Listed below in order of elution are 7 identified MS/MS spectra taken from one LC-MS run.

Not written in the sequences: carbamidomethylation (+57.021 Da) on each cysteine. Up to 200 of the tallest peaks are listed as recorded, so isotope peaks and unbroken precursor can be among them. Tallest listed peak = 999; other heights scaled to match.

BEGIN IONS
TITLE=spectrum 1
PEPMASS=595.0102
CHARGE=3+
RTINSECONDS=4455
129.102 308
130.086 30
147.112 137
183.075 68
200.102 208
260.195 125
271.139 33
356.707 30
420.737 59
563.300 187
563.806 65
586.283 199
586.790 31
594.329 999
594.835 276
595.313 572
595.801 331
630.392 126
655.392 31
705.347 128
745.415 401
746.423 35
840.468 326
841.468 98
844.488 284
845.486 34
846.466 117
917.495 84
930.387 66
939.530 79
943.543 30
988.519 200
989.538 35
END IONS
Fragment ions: 147.112: y1, 630.392: y7, 745.415: y8, 844.488: y9, 943.543: y10, 655.392: b6, 356.707: b7^2, 840.468: b8, 420.737: b8^2, 939.530: b9, 129.102: y1-H2O, 130.086: y1-NH3, 746.423: y8+i, 841.468: b8+i, 845.486: y9+i
Best hit: LRSALNGQVVDGGAGLKK - 90%
Protein: DNA-directed RNA polymerase subunit beta (rpoB, Q88QP2)
Residues: 980-997
Protein's organism: Pseudomonas putida
Measured neutral mass: 1782.009 Da

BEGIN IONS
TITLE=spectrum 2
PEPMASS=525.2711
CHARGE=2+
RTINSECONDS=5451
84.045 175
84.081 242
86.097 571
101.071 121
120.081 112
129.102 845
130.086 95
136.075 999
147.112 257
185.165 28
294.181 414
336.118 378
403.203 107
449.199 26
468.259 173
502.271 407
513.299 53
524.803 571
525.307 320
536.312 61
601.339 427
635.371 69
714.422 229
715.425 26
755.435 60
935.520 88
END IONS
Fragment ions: 403.203: y4, 502.271: y5, 601.339: y6, 714.422: y7, 336.118: b3, 449.199: b4, 86.097: imm(L/I), 136.075: imm(Y), 715.425: y7+i
Best hit: DGYLVVNGGR - 90%
Protein: Thioredoxin reductase (trxB, Q88PR2)
Residues: 259-268
Protein's organism: Pseudomonas putida
Measured neutral mass: 1048.528 Da

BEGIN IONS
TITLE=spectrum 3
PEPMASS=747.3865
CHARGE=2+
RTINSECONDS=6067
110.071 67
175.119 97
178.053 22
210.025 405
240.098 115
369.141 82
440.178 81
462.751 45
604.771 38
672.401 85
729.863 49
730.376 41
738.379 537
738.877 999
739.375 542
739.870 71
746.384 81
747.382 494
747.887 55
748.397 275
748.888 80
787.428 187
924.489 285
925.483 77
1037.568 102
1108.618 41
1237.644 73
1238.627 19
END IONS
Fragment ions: 175.119: y1, 672.401: y6, 787.428: y7, 924.489: y8, 462.751: y8^2, 1037.568: y9, 1108.618: y10, 1237.644: y11, 240.098: b2-NH3, 369.141: b3-NH3, 440.178: b4-NH3, 738.379: precursor-H2O^2, 738.877: precursor-NH3^2, 747.382: precursor^2, 110.071: imm(H), 739.375: precursor-NH3^2+i, 747.887: precursor^2+i
Best hit: QQEALHDALLAER - 99%
Protein: phosphoenolpyruvate--protein phosphotransferase (fruB, Q88PQ5)
Residues: 504-516
Protein's organism: Pseudomonas putida
Measured neutral mass: 1492.758 Da

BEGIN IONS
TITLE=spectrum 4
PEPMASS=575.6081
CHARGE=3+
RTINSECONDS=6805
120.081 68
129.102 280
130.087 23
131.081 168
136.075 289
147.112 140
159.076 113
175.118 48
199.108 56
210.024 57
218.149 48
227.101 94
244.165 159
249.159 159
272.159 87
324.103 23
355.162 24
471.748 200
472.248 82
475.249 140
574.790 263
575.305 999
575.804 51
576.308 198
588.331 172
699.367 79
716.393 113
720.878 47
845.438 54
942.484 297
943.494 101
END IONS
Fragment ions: 147.112: y1, 218.149: y2, 475.249: y4, 588.331: y5, 716.393: y6, 845.438: y7, 942.484: y8, 471.748: y8^2, 159.076: b2, 272.159: b3, 129.102: y1-H2O, 130.087: y1-NH3, 699.367: y6-NH3, 131.081: a2, 244.165: a3, 199.108: int. PE-CO, 227.101: int. PE, 324.103: int. YC, 355.162: int. PEQ, 136.075: imm(Y), 472.248: y8^2+i, 943.494: y8+i
Best hit: SAIYCTSPEQLEQAK - 99%
Protein: Peptide methionine sulfoxide reductase MsrA (msrA, Q88QZ8)
Residues: 145-159
Protein's organism: Pseudomonas putida
Measured neutral mass: 1723.802 Da

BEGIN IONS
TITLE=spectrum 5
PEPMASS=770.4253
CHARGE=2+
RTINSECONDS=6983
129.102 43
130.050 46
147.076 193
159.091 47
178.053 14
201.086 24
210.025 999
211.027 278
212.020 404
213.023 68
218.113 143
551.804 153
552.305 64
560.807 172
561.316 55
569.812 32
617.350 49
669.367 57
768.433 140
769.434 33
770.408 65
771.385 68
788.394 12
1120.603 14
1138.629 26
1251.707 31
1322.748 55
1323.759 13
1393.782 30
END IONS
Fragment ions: 147.076: y1, 218.113: y2, 669.367: b6, 768.433: b7, 1138.629: b11, 569.812: b11^2, 1251.707: b12, 1322.748: b13, 1393.782: b14, 130.050: y1-NH3, 201.086: y2-NH3, 1120.603: b11-H2O, 560.807: b11-H2O^2, 617.350: b12-H2O^2, 129.102: a2, 769.434: b7+i, 1323.759: b13+i
Best hit: VGQRLDVPATTLAAQ - 90%
Protein: N-acetylmuramoyl-L-alanine amidase AmiC (amiC, Q88DD0)
Residues: 462-476
Protein's organism: Pseudomonas putida
Measured neutral mass: 1538.836 Da

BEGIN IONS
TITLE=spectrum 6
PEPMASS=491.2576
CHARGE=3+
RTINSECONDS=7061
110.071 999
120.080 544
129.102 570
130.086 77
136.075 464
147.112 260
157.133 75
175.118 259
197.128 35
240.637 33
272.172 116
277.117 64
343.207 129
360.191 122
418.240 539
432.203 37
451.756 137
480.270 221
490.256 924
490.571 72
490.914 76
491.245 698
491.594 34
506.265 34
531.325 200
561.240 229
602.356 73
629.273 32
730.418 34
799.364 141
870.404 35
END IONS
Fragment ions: 175.118: y1, 418.240: y4, 531.325: y5, 602.356: y6, 730.418: y8, 629.273: b6, 799.364: b8, 870.404: b9, 343.207: y3-H2O, 110.071: imm(H), 120.080: imm(F)
Best hit: FHSGEALGAALGVSR - 99%
Protein: Bifunctional ligase/repressor BirA (birA, Q88QQ1)
Residues: 13-27
Protein's organism: Pseudomonas putida
Measured neutral mass: 1470.751 Da

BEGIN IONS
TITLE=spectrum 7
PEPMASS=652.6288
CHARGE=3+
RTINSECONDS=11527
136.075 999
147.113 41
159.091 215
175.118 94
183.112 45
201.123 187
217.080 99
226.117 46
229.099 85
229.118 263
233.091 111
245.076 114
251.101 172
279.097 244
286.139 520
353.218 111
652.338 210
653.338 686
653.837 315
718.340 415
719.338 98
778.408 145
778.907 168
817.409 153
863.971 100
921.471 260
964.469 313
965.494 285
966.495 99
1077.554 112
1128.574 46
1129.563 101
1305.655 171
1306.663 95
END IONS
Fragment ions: 175.118: y1, 718.340: y5, 817.409: y6, 964.469: y7, 1077.554: y8, 1305.655: y10, 279.097: b2, 251.101: a2, 217.080: int. DE-CO, 226.117: int. QP, 229.099: int. PM, 245.076: int. DE, 136.075: imm(Y), 159.091: imm(W), 719.338: y5+i, 1306.663: y10+i
Best hit: YDEDQPMLFVGHYWR - 99%
Protein: Calcineurin-like phosphoesterase domain-containing protein (PP_2013, Q88LC2)
Residues: 257-271
Protein's organism: Pseudomonas putida
Measured neutral mass: 1954.865 Da

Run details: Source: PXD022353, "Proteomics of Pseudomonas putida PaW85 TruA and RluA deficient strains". The sample originates from Pseudomonas putida KT2440. Sample details: strain: PaW85 (KT2440 isogenic); material: whole cells; genotype: rluA deletion; medium: M9 glucose + casamino acids; time: mid-log phase. The digestion used trypsin. Spectra from LTQ Orbitrap XL.